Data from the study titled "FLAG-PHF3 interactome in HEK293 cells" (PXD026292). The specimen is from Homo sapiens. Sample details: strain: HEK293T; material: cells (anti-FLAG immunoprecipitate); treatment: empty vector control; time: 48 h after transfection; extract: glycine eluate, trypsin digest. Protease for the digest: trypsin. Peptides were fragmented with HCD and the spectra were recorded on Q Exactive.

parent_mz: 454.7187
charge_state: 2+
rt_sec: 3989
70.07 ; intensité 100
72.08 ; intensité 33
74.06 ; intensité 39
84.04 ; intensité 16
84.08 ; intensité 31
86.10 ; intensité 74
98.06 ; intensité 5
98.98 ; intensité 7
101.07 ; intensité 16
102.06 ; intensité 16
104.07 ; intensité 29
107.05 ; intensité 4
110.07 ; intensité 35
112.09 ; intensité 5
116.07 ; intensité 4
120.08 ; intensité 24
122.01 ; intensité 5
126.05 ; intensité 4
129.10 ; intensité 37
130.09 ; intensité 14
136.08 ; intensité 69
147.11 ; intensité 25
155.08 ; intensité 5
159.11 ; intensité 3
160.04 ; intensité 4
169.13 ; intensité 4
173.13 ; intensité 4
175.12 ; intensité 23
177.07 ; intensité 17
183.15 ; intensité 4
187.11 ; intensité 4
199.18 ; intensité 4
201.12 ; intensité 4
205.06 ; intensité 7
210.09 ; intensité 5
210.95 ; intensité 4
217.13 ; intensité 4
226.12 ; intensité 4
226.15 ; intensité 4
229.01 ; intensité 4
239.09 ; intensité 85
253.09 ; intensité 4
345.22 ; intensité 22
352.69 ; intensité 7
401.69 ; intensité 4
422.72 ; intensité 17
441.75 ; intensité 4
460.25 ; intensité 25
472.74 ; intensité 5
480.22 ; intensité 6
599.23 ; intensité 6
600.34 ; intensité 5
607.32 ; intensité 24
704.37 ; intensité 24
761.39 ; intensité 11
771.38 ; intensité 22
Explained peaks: 70.07 -> imm P, 72.08 -> imm V, 112.09 -> imm R-NH3, 120.08 -> imm F, 175.12 -> y1, 177.07 -> a2, 205.06 -> b2, 345.22 -> y3, 352.69 -> y6^2+, 422.72 -> precursor-CH4SO^2+, 460.25 -> y4, 607.32 -> y5, 704.37 -> y6, 761.39 -> y7
Putative IDs:
1. M(ox)GPFDVAR 99%
Mods: oxidation on M1
Elemental formula: C39H61N11O12S
Monoisotopic mass: 907.4222 Da
Precursor error: +0.7 ppm
Matched intensity: 35%
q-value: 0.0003
Protein match: Replication factor C subunit 1 (RFC1, P35251)
Residues: 846-853
Neutral mass: 907.423 Da